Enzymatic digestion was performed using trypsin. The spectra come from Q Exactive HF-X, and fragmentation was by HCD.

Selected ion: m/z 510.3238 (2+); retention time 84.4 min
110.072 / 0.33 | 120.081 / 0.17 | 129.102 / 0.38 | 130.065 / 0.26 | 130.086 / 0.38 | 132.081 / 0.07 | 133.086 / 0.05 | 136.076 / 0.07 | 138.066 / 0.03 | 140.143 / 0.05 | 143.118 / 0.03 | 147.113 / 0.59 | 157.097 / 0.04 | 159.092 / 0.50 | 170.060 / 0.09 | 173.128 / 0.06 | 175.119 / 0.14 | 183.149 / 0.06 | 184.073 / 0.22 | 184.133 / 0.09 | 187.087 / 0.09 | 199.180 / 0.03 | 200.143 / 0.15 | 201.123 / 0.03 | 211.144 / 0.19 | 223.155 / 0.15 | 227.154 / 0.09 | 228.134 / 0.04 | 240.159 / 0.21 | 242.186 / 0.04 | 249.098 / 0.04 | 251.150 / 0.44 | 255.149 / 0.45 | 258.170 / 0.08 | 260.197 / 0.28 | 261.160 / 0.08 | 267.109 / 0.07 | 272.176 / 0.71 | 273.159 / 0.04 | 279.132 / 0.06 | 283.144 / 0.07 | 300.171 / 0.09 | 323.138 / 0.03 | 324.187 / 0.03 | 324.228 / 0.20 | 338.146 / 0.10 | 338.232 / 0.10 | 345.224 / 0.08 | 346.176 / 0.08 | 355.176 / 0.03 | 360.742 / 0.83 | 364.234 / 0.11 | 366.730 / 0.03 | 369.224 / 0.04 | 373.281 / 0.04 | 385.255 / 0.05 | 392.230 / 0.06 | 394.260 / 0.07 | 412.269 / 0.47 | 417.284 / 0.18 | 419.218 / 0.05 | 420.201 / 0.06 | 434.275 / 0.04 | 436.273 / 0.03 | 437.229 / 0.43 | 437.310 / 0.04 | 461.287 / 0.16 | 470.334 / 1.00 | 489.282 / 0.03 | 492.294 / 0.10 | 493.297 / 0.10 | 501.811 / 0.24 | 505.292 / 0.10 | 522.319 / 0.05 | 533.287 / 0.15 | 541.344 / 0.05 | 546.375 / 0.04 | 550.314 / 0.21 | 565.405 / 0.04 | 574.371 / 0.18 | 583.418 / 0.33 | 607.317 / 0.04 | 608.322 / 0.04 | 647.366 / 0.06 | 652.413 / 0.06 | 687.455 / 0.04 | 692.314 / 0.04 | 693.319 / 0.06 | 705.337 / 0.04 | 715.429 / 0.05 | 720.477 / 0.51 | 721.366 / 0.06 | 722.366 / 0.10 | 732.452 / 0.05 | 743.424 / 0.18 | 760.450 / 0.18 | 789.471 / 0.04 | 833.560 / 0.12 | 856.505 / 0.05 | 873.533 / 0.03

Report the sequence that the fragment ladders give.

The precursor has m/z 510.3238 and charge 2+, which gives a neutral mass of 1018.633 Da.

y-ion ladder, read starting at the C-terminus, from H2O plus a proton (19.018):
y1 147.113: +128.095 = K
y2 260.197: +113.084 = L/I
y3 373.281: +113.084 = L/I
y4 470.334: +97.053 = P
y5 583.418: +113.084 = L/I
y6 720.477: +137.059 = H
y7 833.560: +113.083 = L/I
Last y -> MH+ (whole peptide): 186.08 = W

b series, read from the N-terminus, beginning at a proton (1.007):
b2 300.171: +299.164 = a gap (could be L/I + W, in either order)
b3 437.229: +137.058 = H
b4 550.314: +113.085 = L/I
b5 647.366: +97.052 = P
b6 760.450: +113.084 = L/I
b7 873.533: +113.083 = L/I
Subtract the last b ion from the whole peptide (MH+, less water): 128.10 = K

Answer: the peptide is WLHLPLIK, with calculated mass 1018.633 Da. Caveat: nothing in these steps tells L from I.

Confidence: 0.99
Matched peaks: y4 470.334; y6 2+ 360.742; a2 272.176; y1 147.113; y6 720.477; W immonium 159.092; int(LH) 251.150; b3 437.229; y1-NH3 130.086; y1-H2O 129.102; H immonium 110.072; y5 583.418; y2 260.197; prec-NH3 2+ 501.811; b4 550.314; int(LPL) 324.228; int(LP) 211.144; y7 2+ 417.284; b6 760.450; int(LHLP) 461.287; int(LH-CO) 223.155; y7 833.560; int(LHL) 364.234; b2 300.171; y4-NH3 2+ 227.154; int(LP-CO) 183.149; b5 647.366; b3-H2O 419.218; a4 522.319; a6 732.452; y3 373.281; y2-H2O 242.186; int(LPLI) 437.310; b7 873.533; b5 2+ 324.187